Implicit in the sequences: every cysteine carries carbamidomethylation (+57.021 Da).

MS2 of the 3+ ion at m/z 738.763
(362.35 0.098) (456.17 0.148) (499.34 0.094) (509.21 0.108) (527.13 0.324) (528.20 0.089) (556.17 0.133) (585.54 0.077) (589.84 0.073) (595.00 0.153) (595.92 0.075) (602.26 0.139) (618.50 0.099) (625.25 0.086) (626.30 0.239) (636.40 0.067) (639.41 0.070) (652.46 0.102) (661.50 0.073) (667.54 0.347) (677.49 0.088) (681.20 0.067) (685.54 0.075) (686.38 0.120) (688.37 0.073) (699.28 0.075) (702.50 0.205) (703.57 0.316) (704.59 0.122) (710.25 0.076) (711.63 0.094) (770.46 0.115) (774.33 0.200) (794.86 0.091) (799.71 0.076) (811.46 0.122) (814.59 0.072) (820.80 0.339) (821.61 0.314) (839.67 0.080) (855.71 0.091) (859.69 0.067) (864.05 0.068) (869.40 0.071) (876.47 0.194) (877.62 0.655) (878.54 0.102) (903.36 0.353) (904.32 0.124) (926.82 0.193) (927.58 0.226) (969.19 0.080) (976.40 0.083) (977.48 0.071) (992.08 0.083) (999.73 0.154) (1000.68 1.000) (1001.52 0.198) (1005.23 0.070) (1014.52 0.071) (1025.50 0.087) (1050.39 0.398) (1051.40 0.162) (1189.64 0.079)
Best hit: TIFVLTK(+8.01)VDLAEK(+8.01)NVASPSR(+10.01)
Probability: 0.99
Modifications: a heavy SILAC label on K7, a heavy SILAC label on K13 and a heavy SILAC label on R20 | Theoretical neutral mass: 2213.2630 Da | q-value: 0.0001 | Protein: Dynamin-like GTPase OPA1, mitochondrial (OPA1, O60313) | Protein positions: 462-481 | Protein's organism: Homo sapiens | Observed mass: 2213.267 Da | Residues the ladder does not order: T1-I2, V8-D9, L10-E12, K13-N14, S17-S19
Identified fragments:
* 456.17 = y4
* 509.21 = y5-H2O
* 527.13 = y5
* 528.20 = y5 isotope
* 618.50 = y17³⁺
* 626.30 = y6
* 667.54 = y18³⁺
* 677.49 = b19³⁺
* 702.50 = y13²⁺
* 770.46 = y14²⁺
* 794.86 = b14²⁺
* 811.46 = b7
* 820.80 = y15²⁺
* 876.47 = y8
* 877.62 = y16²⁺
* 1000.68 = y18²⁺
* 1025.50 = b9
* 1189.64 = y11

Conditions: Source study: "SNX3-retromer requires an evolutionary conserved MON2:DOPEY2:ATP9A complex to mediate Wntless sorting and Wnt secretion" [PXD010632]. The sample comes from Homo sapiens. Sample conditions: strain: RPE-1; material: cell lysate; extract: GFP nanotrap immunoprecipitation; silac channels: GFP (light), GFP-SNX3 (medium), GFP-SNX12 (heavy). Enzyme: trypsin. Run on LTQ Orbitrap Velos, fragmented with CID. Low-resolution MS/MS; allow 0.5 m/z on fragment masses.